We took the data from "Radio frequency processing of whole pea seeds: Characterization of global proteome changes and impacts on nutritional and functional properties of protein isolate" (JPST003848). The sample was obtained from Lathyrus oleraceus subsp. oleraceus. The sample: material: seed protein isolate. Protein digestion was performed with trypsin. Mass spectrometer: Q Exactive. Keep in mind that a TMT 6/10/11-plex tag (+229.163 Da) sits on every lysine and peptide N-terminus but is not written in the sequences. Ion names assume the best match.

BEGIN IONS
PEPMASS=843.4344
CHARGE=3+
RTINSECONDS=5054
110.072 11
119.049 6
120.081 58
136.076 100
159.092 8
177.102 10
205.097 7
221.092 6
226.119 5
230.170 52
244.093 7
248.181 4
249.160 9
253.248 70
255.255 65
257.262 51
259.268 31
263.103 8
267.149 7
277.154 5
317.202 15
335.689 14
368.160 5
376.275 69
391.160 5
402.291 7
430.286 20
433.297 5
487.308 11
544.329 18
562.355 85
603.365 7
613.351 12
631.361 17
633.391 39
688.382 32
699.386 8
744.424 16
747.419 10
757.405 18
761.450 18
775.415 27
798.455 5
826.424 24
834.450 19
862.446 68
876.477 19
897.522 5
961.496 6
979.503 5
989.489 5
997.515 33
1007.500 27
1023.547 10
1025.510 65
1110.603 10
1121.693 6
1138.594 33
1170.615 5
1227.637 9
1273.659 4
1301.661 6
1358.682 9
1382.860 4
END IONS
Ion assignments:
120.081	imm. F
136.076	imm. Y
159.092	imm. W
177.102	internal GF-CO
205.097	internal GF
221.092	internal YG
230.170	tag ion
244.093	internal DQ
249.160	internal YL-CO
263.103	internal FD
277.154	internal YL
317.202	b1
368.160	internal YGF
376.275	y1
391.160	internal FDQ
402.291	a2
430.286	b2
487.308	b3
544.329	b4
562.355	y2
603.365	a5
613.351	b5-H2O
631.361	b5
633.391	y3
688.382	b6
744.424	y4-NH3
747.419	a7
757.405	b7-H2O
761.450	y4
775.415	b7
834.450	a8
862.446	b8
876.477	y5
997.515	a9
1007.500	b9-H2O
1023.547	y6
1025.510	b9
1110.603	a10
1138.594	b10
1170.615	y7
1227.637	y8
1273.659	a11
1301.661	b11
1358.682	b12
Suggested sequence: SIGGSGSSYLYGFFDQAWK (prob. 99%)
PTMs: only the fixed ones
Chemical formula: C113[13C]8H172N24[15N]2O33
Precursor error: +1.0 ppm
Backbone bonds with an ion: 18 of 18
Source protein: Proteasome subunit beta (KIW84_050865, A0A9D4WIJ8)
Residues: 139-157
Taxon: Pisum sativum
Neutral mass: 2527.281 Da
Specificity: one end was not made by the enzyme
Order not shown by the fragments: none